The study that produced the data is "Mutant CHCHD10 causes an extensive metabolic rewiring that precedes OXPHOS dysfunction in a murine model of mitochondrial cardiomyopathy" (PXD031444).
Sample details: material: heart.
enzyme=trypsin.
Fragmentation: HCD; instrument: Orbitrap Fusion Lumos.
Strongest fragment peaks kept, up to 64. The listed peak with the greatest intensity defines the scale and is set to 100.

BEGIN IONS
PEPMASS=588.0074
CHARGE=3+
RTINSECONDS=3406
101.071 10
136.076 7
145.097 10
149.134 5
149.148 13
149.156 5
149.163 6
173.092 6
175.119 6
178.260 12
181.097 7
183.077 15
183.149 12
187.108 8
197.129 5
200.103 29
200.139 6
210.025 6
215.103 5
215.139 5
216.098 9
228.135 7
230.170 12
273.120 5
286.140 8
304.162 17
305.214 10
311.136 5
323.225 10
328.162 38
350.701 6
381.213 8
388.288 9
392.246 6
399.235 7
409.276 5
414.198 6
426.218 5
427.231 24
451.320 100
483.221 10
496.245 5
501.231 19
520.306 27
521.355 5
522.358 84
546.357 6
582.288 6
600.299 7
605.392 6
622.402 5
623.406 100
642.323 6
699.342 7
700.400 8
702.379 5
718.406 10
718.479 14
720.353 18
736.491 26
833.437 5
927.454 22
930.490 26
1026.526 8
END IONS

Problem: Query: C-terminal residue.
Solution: K (lysine).

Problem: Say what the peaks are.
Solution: 451.320: y1+ +K(+304.21), 522.358: y2+ +A, 623.406: y3+ +T, 736.491: y4+ +L, 200.103: b2+ +AQ, 328.162: b3+ +Q, 427.231: b4+ +V, 642.323: b6+ +SQ, 699.342: b7+ +G, 927.454: b9+ +LD, 1026.526: b10+ +V, 605.392: y3-H2O+, 718.479: y4-H2O+, 409.276: y5-H2O++, 183.077: b2-NH3+, 311.136: b3-NH3+, 399.235: a4+, 145.097: int(TA-CO), 173.092: int(TA), 187.108: int(VS), 197.129: int(LT-H2O), 200.139: int(QV-CO), 215.103: int(DV), 215.139: int(LT), 216.098: int(SQ), 228.135: int(QV), 273.120: int(SQG), 286.140: int(GLD), 414.198: int(QGLD), 101.071: immonium Q, 305.214: intact tag

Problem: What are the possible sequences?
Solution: AQQVSQGLDVLTAK(+304.21)
Probability: 0.99
Also possible: none

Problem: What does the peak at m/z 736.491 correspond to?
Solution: mz=736.491; ion=y4+; description=the last 4 residues (LTAK), charge 1+

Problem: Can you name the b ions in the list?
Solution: b2, b3, b4, b6, b7, b9 and b10.